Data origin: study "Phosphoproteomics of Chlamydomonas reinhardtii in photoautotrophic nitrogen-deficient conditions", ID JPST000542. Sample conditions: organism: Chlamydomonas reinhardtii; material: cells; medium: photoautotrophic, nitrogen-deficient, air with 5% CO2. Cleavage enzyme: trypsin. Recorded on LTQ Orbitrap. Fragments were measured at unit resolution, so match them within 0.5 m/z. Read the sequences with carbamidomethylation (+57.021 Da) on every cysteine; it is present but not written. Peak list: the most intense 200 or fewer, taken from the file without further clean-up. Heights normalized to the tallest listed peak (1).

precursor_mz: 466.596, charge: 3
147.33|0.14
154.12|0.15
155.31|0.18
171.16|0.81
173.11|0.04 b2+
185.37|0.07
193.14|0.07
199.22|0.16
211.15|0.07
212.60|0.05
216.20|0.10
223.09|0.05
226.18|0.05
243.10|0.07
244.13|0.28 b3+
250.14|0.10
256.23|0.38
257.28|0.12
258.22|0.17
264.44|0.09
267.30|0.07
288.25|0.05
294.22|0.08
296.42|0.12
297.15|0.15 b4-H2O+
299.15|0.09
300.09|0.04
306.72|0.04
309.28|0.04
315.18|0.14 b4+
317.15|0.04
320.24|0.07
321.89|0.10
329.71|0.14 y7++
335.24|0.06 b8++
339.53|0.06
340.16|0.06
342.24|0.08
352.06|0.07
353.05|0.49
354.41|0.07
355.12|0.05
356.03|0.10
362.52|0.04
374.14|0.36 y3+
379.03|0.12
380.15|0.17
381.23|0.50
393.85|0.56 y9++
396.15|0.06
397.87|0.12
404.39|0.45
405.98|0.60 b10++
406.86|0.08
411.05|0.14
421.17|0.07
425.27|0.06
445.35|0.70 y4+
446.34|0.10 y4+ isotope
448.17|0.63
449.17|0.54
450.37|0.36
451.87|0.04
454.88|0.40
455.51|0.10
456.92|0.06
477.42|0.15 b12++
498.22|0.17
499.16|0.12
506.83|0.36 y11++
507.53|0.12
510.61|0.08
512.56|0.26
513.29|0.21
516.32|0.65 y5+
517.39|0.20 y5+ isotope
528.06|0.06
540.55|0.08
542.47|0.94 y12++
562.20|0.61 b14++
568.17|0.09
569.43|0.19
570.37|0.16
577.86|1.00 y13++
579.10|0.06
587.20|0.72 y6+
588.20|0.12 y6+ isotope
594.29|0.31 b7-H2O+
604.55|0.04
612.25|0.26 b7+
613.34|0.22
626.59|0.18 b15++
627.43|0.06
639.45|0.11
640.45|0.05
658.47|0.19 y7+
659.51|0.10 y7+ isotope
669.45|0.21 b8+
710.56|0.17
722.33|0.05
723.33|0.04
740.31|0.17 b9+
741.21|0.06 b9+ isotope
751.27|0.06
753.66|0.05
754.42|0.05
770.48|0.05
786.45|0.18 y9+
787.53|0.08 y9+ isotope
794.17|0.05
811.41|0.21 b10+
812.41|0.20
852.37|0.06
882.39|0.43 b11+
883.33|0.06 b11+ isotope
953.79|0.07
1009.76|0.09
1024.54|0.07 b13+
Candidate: DGAAALLGAAAAAVQK
Reliability: 99%
PTMs: none
Molecular formula: C60H104N18O20
Explained intensity: 47%
Bond coverage: 13 of 15
Stretches of unproven order: D1-G2